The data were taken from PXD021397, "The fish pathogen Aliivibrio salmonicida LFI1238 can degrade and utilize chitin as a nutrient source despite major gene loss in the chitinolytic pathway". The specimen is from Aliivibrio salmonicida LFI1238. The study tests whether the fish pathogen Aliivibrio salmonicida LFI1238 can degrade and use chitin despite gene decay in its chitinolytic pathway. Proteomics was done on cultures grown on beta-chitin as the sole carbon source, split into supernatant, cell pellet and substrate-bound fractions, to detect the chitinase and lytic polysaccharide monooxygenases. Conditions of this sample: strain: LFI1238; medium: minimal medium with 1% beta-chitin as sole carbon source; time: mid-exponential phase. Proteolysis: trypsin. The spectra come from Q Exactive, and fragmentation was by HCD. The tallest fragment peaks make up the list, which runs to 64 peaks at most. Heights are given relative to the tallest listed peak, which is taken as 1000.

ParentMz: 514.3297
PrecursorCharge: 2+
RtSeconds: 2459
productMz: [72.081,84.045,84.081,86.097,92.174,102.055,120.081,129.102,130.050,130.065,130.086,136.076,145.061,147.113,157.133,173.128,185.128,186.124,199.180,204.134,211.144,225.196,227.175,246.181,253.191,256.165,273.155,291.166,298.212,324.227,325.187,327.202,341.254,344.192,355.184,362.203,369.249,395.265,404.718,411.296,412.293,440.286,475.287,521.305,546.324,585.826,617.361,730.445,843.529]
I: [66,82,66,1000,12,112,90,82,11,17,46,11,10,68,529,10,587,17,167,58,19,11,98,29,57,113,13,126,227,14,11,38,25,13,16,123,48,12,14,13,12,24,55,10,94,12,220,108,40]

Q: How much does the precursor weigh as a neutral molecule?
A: 1026.645 Da, i.e. (m/z − 1.00728) × 2.

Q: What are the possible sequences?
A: ALLLAALASGK (0.99)

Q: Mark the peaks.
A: [(86.097, "imm L/I"), (185.128, "b2"), (157.133, "a2"), (298.212, "b3"), (617.361, "y7"), (199.180, "internal-LL-CO"), (291.166, "y3"), (362.203, "y4"), (256.165, "internal-LAA"), (730.445, "y8"), (227.175, "internal-LL"), (546.324, "y6"), (129.102, "y1-H2O"), (147.113, "y1"), (84.081, "imm K-NH3"), (204.134, "y2"), (475.287, "y5"), (369.249, "internal-LLAA"), (130.086, "y1-NH3"), (843.529, "y9"), (327.202, "internal-AALA"), (186.124, "y2-H2O"), (273.155, "y3-H2O"), (411.296, "b4"), (344.192, "y4-H2O"), (145.061, "internal-SG")]

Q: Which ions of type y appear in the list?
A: y1, y2, y3, y4, y5, y6, y7, y8 and y9.

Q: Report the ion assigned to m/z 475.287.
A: The identity of the m/z 475.287 peak is y5: the last 5 residues (LASGK), charge 1+.

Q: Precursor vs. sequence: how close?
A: Calculated m/z 514.3291 implies an error of +1.1 ppm.

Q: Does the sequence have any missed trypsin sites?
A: Missed cleavages: none.